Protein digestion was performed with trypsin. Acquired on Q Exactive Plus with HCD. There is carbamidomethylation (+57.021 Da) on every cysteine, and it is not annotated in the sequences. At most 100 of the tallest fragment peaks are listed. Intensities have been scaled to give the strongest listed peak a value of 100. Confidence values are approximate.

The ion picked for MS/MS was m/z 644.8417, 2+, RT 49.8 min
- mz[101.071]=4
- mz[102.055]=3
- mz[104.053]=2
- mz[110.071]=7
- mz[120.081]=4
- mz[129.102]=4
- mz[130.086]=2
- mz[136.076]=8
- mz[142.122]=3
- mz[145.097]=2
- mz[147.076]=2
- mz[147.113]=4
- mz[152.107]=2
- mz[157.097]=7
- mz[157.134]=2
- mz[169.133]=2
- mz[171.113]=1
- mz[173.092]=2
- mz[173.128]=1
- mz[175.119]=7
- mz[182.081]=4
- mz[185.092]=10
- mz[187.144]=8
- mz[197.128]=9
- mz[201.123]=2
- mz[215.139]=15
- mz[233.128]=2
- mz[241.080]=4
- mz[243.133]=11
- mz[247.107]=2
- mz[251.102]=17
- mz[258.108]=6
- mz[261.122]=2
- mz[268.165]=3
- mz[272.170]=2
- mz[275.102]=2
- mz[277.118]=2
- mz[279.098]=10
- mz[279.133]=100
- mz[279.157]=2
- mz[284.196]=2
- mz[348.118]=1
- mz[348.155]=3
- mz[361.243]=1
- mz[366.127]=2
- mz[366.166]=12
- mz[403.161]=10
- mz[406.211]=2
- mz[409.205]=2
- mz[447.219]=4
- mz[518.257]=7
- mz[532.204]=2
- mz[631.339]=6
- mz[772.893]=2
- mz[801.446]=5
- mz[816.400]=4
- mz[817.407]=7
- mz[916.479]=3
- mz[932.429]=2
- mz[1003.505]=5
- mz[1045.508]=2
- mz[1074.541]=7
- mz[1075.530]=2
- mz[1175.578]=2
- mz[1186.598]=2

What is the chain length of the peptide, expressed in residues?
It contains 13 residues.

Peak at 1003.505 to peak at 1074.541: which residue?
A difference of 71.036 is observed; it matches alanine (A), residue mass 71.037.

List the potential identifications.
#1 LTASDGLLAGNEK - secure

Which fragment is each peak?
102.055 E immonium, 129.102 y1-H2O, 130.086 y1-NH3, 147.113 y1, 187.144 a2, 197.128 b2-H2O, 215.139 b2, 268.165 b3-H2O, 284.196 int. GLL, 447.219 y4, 518.257 y5, 631.339 y6, 801.446 y8, 916.479 y9, 1003.505 y10, 1074.541 y11

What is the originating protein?
Keratin, type I cytoskeletal 19 (KRT19, P08727), residues 69 to 81.

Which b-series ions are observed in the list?
b2.

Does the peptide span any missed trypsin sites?
None were missed.